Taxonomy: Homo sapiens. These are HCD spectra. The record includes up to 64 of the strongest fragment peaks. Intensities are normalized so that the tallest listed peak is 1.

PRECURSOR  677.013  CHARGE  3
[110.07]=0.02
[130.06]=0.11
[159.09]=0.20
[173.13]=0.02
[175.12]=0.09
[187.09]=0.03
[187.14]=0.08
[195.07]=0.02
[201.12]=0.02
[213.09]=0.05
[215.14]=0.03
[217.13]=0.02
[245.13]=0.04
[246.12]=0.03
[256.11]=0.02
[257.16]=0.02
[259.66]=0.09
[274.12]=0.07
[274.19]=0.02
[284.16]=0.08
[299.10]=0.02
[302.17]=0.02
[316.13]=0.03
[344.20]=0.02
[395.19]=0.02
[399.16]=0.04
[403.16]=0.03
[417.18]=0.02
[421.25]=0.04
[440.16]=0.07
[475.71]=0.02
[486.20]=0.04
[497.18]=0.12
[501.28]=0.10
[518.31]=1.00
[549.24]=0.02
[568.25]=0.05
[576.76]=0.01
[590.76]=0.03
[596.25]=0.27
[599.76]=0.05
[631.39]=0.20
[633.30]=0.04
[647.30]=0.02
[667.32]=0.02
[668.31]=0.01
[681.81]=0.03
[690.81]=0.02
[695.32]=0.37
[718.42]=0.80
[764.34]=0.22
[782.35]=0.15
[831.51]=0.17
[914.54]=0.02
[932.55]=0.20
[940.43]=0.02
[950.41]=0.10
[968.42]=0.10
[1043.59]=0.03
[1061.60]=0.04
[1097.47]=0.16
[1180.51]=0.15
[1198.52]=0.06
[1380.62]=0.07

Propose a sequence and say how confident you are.
- (ac)-MEHGVVSWETLSIPFVR	0.99

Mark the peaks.
y1 (175.12), y2 (274.19), y3 (421.25), y4 (518.31), y4 2+ (259.66), y5 (631.39), y6 (718.42), y7 (831.51), y8 (932.55), y9 (1061.60), b3 (440.16), b4 (497.18), b5 (596.25), b6 (695.32), b7 (782.35), b8 (968.42), b9 (1097.47), b9 2+ (549.24), b10 (1198.52), b10 2+ (599.76), y2-NH3 (257.16), y4-NH3 (501.28), y8-H2O (914.54), y9-H2O (1043.59), b7-H2O (764.34), b8-H2O (950.41), b8-H2O 2+ (475.71), b10-H2O (1180.51), b10-H2O 2+ (590.76), b11-H2O 2+ (647.30), b12-H2O (1380.62), b12-H2O 2+ (690.81), a5 (568.25), a6 (667.32), a8 (940.43), internal LS-CO (173.13), internal TL-CO (187.14), internal LS (201.12), internal TL (215.14), internal PF-CO (217.13), internal PF (245.13), internal SW-CO (246.12), internal SW-H2O (256.11), internal SW (274.12), internal TLS-H2O (284.16), internal TLS (302.17), internal WE (316.13), internal PFV (344.20), internal WET-H2O (399.16), internal SWE (403.16), internal WET (417.18), Imm-H (110.07), Imm-W (159.09)

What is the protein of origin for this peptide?
Engulfment and cell motility protein 3 (ELMO3, Q96BJ8), residues 154 to 170.